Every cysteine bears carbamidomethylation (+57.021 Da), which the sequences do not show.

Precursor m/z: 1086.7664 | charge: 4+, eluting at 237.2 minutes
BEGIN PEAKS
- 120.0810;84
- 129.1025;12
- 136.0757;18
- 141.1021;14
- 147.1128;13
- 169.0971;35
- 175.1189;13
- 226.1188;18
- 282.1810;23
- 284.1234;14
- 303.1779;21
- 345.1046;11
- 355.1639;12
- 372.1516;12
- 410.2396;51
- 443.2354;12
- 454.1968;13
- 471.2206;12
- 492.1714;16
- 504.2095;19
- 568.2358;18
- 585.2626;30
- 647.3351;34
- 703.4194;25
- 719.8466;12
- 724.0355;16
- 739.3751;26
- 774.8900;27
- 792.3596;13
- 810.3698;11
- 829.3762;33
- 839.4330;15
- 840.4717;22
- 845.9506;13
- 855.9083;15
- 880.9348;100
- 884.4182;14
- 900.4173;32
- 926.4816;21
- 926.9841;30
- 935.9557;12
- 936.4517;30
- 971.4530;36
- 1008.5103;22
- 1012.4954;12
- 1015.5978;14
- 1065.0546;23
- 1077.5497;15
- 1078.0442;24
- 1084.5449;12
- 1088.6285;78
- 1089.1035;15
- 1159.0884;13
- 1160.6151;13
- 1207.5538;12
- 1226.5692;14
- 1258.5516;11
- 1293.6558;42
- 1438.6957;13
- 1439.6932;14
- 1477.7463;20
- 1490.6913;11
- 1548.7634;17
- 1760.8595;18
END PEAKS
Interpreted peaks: 880.9348 [y17(2+)], 120.0810 [F immonium], 410.2396 [int. PALQ], 1293.6558 [y12], 169.0971 [int. PA], 647.3351 [y12(2+)], 585.2626 [b6], 936.4517 [y18-NH3(2+)], 774.8900 [y15(2+)], 739.3751 [y14(2+)], 703.4194 [y6], 282.1810 [int. PAL], 840.4717 [y7], 1477.7463 [y14], 504.2095 [int. PQYD], 568.2358 [b6-NH3], 136.0757 [Y immonium], 226.1188 [int. PQ], 1760.8595 [y17], 1548.7634 [y15], 492.1714 [int. FDND], 724.0355 [y21(3+)], 284.1234 [int. PDA], 141.1021 [int. PA-CO], 792.3596 [b8-H2O], 454.1968 [b5-NH3], 147.1128 [y1], 1159.0884 [y22(2+)], 935.9557 [y18-H2O(2+)], 129.1025 [y1-H2O], 372.1516 [b4], 471.2206 [b5], 810.3698 [b8], 345.1046 [int. DND]
Putative peptide: ANGEVNPQYDSTFLFDNDFPALQPDAPSPGPSDHPLFQAK 90%
Molecular formula: C196H279N49O64 | Calculated mass: 4343.0083 Da | Error: +6.5 ppm | Bond coverage: 13 of 39 | From protein: Galactose-1-phosphate uridylyltransferase (GALT, P07902) | Protein's organism: Homo sapiens | Measured neutral mass: 4343.036 Da | Stretches of unproven order: A1-E4, P7-Q8, Y9-D18, P20-Q23, P24-D25, P27-S28, P29-D33, P35-A39

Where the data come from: Sample origin: Homo sapiens. Sample conditions: material: cell line; strain: KURAMOCHI. The protease here was trypsin. MS2 fragmentation method: HCD.